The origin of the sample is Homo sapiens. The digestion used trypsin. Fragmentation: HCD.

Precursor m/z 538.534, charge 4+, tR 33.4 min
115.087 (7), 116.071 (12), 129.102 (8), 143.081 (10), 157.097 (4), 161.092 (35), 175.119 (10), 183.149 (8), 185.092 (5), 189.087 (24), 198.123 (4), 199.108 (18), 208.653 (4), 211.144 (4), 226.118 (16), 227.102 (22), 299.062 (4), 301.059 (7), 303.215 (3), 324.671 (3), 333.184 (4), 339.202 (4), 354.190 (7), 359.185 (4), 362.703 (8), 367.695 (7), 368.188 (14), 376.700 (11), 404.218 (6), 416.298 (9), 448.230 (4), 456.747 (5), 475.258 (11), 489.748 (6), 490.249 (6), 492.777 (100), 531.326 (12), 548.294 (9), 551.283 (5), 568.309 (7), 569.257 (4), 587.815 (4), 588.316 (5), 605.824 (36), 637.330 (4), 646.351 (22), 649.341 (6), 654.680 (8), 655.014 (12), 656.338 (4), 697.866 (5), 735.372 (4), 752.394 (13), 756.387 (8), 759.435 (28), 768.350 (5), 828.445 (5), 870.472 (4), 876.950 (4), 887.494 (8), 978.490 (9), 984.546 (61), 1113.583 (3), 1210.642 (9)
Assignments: 492.78 is y8^2, 984.55 is y8, 605.82 is y10^2, 161.09 is a2, 759.44 is y6, 189.09 is b2, 646.35 is y5, 227.10 is internal PE, 199.11 is internal PE-CO, 226.12 is internal PQ, 531.33 is y4, 655.01 is y17^3 M+1, 175.12 is y1, 416.30 is y3, 1210.64 is y10, 548.29 is y9-H2O^2, 756.39 is b7, 183.15 is internal PL-CO, 887.49 is y7, 654.68 is y17^3, 568.31 is internal PLKDN, 404.22 is y10^3, 649.34 is y11^2, 697.87 is y12^2, 185.09 is internal SP, 870.47 is y7-NH3, 211.14 is internal PL, 569.26 is internal PQLDD, 157.10 is internal SP-CO, 198.12 is internal PQ-CO, 208.65 is y3^2, 339.20 is internal PQL, 1113.58 is y9, 303.22 is y2
Putative peptide: TSPLKDNPSPEPQLDDIKR selected as M+1 [very likely, 90%]
Modified residues: none; Formula: C92H152N26O33; Taxon: Homo sapiens; Residues whose order the peaks leave open: T1-S2, P3-N7